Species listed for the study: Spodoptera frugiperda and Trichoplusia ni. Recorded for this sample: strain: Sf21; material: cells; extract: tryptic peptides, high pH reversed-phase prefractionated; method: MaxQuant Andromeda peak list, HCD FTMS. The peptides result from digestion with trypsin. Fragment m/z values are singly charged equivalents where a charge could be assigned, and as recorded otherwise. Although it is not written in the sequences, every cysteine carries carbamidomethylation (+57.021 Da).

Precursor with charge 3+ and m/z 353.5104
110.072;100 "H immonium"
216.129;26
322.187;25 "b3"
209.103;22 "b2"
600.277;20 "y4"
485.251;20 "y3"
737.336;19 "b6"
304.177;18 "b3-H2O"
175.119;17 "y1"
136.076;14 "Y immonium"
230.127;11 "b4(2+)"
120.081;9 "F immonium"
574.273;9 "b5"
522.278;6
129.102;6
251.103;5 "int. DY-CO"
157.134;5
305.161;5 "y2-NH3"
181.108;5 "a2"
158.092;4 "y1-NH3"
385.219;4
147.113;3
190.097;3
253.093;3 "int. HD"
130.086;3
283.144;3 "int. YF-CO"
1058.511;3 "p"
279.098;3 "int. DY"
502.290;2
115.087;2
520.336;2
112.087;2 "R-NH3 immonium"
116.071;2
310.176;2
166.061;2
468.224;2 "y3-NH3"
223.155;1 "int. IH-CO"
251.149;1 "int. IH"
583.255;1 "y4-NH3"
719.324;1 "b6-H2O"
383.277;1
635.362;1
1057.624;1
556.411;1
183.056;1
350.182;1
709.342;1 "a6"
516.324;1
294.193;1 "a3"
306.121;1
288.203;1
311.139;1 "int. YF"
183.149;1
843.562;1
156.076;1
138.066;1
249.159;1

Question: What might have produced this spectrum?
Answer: HAIHDYFR [very high]

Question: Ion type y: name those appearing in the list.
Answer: y1, y3 and y4.

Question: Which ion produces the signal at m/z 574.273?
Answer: m/z 574.273 is identified as b5, representing the first 5 residues (HAIHD), charge 1+.

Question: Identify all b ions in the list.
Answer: b2, b3, b4, b5 and b6.